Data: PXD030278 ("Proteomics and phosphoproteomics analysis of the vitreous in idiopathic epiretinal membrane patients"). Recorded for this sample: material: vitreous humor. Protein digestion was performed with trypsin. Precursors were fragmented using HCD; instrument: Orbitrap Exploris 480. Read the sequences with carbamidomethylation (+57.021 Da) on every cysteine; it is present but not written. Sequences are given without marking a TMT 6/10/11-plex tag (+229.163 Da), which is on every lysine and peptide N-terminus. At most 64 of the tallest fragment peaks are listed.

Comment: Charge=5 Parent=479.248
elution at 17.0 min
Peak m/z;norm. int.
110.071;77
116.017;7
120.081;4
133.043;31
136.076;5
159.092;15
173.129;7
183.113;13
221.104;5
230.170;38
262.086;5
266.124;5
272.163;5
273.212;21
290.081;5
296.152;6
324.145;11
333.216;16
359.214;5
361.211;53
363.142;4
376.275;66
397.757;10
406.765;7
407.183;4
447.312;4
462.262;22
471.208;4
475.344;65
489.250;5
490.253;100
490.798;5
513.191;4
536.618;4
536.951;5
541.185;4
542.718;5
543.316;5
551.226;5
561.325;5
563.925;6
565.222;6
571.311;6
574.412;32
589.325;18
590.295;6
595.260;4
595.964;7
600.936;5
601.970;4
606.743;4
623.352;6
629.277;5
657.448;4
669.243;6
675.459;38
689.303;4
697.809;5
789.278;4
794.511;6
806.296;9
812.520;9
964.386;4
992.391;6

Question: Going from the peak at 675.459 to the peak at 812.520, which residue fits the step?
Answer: A difference of 137.061 is observed; it matches histidine (H), residue mass 137.059.

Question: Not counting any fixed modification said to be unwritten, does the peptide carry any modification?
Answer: None.

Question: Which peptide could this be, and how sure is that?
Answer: MEVCENHQHWHTVVK 99%

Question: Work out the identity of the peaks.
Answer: 110.071 -> immonium H, 133.043 -> immonium C(cam), 159.092 -> immonium W, 230.170 -> whole tag, 262.086 -> internal-CE-CO, 266.124 -> internal-HQ, 290.081 -> internal-CE, 296.152 -> internal-HW-CO, 324.145 -> internal-HW, 333.216 -> a1+, 361.211 -> b1+, 376.275 -> y1+, 397.757 -> y5-H2O++, 406.765 -> y5++, 462.262 -> a2+, 475.344 -> y2+, 490.253 -> b2+, 490.798 -> y6-H2O++, 541.185 -> internal-CENH, 561.325 -> a3+, 571.311 -> b3-H2O+, 574.412 -> y3+, 589.325 -> b3+, 601.970 -> y12+++, 623.352 -> y8-H2O++, 629.277 -> b8++, 657.448 -> y4-H2O+, 675.459 -> y4+, 689.303 -> b9-NH3++, 697.809 -> b9++, 794.511 -> y5-H2O+, 812.520 -> y5+

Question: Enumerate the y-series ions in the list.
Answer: y1, y2, y3, y4, y5 and y12.

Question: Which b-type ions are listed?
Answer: b1, b2, b3, b8 and b9.